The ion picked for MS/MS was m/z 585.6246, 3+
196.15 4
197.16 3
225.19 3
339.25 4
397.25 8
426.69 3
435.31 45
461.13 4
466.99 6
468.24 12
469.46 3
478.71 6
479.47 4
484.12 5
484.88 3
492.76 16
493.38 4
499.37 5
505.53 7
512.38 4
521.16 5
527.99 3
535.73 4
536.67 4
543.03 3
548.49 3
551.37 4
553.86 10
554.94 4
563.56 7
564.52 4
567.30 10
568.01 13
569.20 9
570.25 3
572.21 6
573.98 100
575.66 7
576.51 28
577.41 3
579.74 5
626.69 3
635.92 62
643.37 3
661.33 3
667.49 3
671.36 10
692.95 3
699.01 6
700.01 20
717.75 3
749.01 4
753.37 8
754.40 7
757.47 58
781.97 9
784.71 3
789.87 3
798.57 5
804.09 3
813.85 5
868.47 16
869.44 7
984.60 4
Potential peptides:
1. QIDGATGQN(deam)AMNHIKR (98%)
Modified residues: deamidation on N9 | Share of listed intensity explained: 35% | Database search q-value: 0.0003 | Residues whose order the peaks leave open: Q1-I2, T6-G7, N9-A10, N12-R16
Assigned peaks: 468.24 (b5-NH3), 492.76 (y8^2+), 635.92 (y11^2+), 643.37 (b7), 667.49 (y5), 671.36 (y12^2+), 700.01 (y13^2+), 757.47 (y14^2+), 781.97 (b15-H2O^2+), 798.57 (y6), 868.47 (b9-H2O), 984.60 (y8)

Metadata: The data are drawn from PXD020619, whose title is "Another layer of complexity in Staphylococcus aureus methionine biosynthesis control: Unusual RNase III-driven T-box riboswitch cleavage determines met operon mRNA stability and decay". Species sampled: Staphylococcus aureus subsp. aureus str. Newman. Recorded for this sample: strain: Newman; material: cells; medium: chemically defined medium without methionine; treatment: methionine addition after methionine deprivation; dose: 10 mM methionine; time: 240 min after methionine addition; method: Orbitrap Elite, label-free. Peptides were generated by digestion with trypsin. How were the ions fragmented? By CID. The fragment scans are low resolution (about ±0.5 m/z).